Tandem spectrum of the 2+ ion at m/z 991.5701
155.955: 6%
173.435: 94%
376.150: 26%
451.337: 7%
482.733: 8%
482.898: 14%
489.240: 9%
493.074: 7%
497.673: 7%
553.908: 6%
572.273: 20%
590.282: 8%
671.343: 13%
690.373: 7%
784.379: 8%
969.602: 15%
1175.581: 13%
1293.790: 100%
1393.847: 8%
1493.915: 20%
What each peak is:
376.150  b3
489.240  b4
572.273  b5-H2O
590.282  b5
671.343  b6-H2O
969.602  y9
1293.790  y12
1493.915  y14
Likeliest peptide: DPYITVPNLPGILTSLIR - good
Formula: C92H152N22O26 | Intensity explained: 53% | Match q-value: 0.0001 | Protein match: Sugar transporter SWEET1 (Slc50a1, Q9CXK4) | Organism: Mus musculus | Measured neutral mass: 1981.126 Da | Order not fixed by the main ion series: D1-Y3, P7-L9, P10-R18

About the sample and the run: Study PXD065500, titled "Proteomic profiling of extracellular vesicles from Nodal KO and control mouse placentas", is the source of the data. Material from Mus musculus was analysed. Experimental condition: material: placental extracellular vesicles; time: embryonic day 10.5; extract: size exclusion chromatography EVs, gel band. Protease used: trypsin. Instrument used: Orbitrap Fusion.